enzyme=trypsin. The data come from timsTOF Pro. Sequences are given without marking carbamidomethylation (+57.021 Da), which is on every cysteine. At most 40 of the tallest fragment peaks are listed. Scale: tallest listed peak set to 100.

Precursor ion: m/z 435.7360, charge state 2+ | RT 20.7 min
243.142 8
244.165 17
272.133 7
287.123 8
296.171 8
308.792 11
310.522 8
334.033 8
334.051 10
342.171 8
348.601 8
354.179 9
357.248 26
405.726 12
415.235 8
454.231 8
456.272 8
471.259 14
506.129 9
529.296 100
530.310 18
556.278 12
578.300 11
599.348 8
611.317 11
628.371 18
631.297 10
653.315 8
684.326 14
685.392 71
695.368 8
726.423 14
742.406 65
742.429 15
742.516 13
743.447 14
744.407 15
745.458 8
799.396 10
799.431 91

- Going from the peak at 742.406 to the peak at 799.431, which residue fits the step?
  The gap is 57.025, which matches glycine (G), residue mass 57.021.

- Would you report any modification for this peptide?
  The answer is no.

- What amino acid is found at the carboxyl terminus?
  Lysine, symbol K.

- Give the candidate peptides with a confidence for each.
  AGGGVGDLPK (very high, 99%)

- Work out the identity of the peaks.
  244.165 is y(2) | 342.171 is b(5) | 357.248 is y(3) | 529.296 is y(5) | 628.371 is y(6) | 685.392 is y(7) | 742.406 is y(8) | 799.431 is y(9)

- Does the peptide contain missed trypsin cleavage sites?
  No site was missed.